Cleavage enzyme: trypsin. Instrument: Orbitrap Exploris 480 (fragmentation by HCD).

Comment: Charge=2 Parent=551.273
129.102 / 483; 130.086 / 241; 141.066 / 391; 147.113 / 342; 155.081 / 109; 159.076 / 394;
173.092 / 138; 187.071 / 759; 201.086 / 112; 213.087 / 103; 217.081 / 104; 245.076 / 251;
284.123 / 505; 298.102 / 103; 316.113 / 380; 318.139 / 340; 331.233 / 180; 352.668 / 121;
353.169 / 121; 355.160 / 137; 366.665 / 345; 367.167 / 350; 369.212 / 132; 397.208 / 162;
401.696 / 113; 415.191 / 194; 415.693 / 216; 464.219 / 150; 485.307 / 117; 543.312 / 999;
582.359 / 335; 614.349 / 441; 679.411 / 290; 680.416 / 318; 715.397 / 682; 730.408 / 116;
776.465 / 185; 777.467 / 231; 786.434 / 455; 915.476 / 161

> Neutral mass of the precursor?
Result 1100.531 Da; calc: (m/z − 1.00728) × 2.

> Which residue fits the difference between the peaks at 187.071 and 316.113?
The distance between the peaks is 129.042, which fits the residue mass of glutamate (E), 129.043.

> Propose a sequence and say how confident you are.
ADEATAPDAIK
Confidence: firm, 99%
Other possibilities: -

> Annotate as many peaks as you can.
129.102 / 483 [y1-18]; 130.086 / 241 [y1-17]; 141.066 / 391 [unknown]; 147.113 / 342 [y1]; 155.081 / 109 [int. AT-18]; 159.076 / 394 [a2];
173.092 / 138 [int. AT]; 187.071 / 759 [b2]; 201.086 / 112 [int. EA]; 213.087 / 103 [int. PD]; 217.081 / 104 [int. DE-28]; 245.076 / 251 [int. DE];
284.123 / 505 [int. APD]; 298.102 / 103 [b3-18]; 316.113 / 380 [b3]; 318.139 / 340 [unknown]; 331.233 / 180 [y3]; 352.668 / 121 [unknown];
353.169 / 121 [unknown]; 355.160 / 137 [int. APDA]; 366.665 / 345 [unknown]; 367.167 / 350 [unknown]; 369.212 / 132 [unknown]; 397.208 / 162 [int. PDAI];
401.696 / 113 [unknown]; 415.191 / 194 [unknown]; 415.693 / 216 [unknown]; 464.219 / 150 [unknown]; 485.307 / 117 [unknown]; 543.312 / 999 [y5];
582.359 / 335 [unknown]; 614.349 / 441 [y6]; 679.411 / 290 [unknown]; 680.416 / 318 [unknown]; 715.397 / 682 [y7]; 730.408 / 116 [unknown];
776.465 / 185 [unknown]; 777.467 / 231 [unknown]; 786.434 / 455 [y8]; 915.476 / 161 [y9]

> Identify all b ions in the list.
b2 and b3.

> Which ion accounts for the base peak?
m/z 543.312 = y5; the last 5 residues (PDAIK), charge 1+.

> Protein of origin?
Uncharacterized protein (AXG93_1923s1160, A0A176VCI4), residues 11 to 21.

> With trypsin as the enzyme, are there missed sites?
No missed sites.